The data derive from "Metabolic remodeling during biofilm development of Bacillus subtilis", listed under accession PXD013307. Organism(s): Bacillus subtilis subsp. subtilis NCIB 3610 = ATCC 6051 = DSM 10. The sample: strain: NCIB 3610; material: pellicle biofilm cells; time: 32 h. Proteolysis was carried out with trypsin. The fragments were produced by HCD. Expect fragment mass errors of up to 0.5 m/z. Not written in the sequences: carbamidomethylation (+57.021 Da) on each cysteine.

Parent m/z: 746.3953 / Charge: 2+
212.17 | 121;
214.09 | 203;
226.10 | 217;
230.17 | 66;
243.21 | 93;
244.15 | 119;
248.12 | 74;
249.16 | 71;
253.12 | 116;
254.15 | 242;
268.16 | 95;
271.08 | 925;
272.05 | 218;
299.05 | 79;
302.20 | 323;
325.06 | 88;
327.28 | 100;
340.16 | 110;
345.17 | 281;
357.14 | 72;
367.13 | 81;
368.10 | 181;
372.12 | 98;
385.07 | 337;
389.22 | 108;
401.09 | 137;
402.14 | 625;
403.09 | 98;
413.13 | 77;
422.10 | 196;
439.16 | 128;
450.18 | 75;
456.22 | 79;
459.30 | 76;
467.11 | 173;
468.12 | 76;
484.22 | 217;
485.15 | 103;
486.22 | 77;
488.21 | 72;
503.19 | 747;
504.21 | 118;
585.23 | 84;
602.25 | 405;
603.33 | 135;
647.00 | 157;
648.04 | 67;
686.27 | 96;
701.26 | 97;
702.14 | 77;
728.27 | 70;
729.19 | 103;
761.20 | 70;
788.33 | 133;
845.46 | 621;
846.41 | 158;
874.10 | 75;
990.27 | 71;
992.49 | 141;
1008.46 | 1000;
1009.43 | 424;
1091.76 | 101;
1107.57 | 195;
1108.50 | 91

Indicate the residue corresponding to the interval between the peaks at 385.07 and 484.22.
The gap equals 99.15 and corresponds to valine (V), which has a residue mass of 99.07.

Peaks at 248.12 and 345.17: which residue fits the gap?
The spacing comes out at 97.05. That corresponds to proline (P), residue mass 97.05.

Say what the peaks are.
230.17 -> y2-H2O, 243.21 -> a3, 248.12 -> y2, 253.12 -> b3-H2O, 254.15 -> b3-NH3, 271.08 -> b3, 345.17 -> y3, 357.14 -> a4, 367.13 -> b4-H2O, 368.10 -> b4-NH3, 385.07 -> b4, 402.14 -> y4, 403.09 -> y4+i, 456.22 -> a5, 467.11 -> b5-NH3, 484.22 -> b5, 503.19 -> y5, 504.21 -> y5+i, 585.23 -> y6-NH3, 602.25 -> y6, 603.33 -> y6+i, 686.27 -> b7-H2O, 701.26 -> y7, 788.33 -> y8, 845.46 -> y9, 846.41 -> y9+i, 1008.46 -> y10, 1009.43 -> y10+i, 1107.57 -> y11, 1108.50 -> y11+i

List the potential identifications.
NGVNVYGSVVTGPTK (confidence 99%)